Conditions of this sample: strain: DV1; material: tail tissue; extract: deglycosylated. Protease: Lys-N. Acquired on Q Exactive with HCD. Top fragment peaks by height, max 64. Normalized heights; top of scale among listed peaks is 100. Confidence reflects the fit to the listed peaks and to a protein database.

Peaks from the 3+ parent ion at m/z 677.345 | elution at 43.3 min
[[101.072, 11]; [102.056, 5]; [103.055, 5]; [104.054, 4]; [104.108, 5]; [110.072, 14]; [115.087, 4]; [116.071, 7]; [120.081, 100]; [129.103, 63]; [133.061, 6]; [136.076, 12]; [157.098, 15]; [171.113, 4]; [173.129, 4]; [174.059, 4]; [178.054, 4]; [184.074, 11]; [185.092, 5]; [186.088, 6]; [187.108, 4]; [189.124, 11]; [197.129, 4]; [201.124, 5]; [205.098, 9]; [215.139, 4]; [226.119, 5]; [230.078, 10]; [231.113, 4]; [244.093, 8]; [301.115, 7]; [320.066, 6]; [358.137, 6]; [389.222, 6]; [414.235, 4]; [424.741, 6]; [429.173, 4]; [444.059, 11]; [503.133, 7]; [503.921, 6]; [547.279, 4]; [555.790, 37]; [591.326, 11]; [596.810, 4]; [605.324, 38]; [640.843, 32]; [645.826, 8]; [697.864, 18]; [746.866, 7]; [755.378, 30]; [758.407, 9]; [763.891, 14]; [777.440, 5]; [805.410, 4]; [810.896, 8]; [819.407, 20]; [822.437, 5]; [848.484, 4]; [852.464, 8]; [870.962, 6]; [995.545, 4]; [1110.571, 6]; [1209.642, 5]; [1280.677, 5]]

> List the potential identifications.
KLGNLNHAFDVANDQFGVA (confidence 99%)

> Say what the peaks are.
Imm-Q = 101.072, Imm-H = 110.072, Imm-F = 120.081, internal GV-CO = 129.103, internal GV = 157.098, y2-H2O = 171.113, internal AN = 186.088, y2 = 189.124, internal FG = 205.098, internal ND = 230.078, internal DQ = 244.093, internal AND = 301.115, internal NDQ = 358.137, b7(2+) = 389.222, b8(2+) = 424.741, internal ANDQ = 429.173, b10-NH3(2+) = 547.279, b10(2+) = 555.790, b11-NH3(2+) = 596.810, b11(2+) = 605.324, b12(2+) = 640.843, b13(2+) = 697.864, b14-NH3(2+) = 746.866, b14(2+) = 755.378, b7 = 777.440, b15-NH3(2+) = 810.896, b15(2+) = 819.407, b9 = 995.545, b10 = 1110.571, b11 = 1209.642, b12 = 1280.677

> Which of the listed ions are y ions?
y2.

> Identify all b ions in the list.
b7, b8, b9, b10, b11, b12, b13, b14 and b15.

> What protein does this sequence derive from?
Spectrin beta chain (BOX15_Mlig003403g1, A0A267EED9), residues 219 to 237 (not unique: other genes encoding it, 1).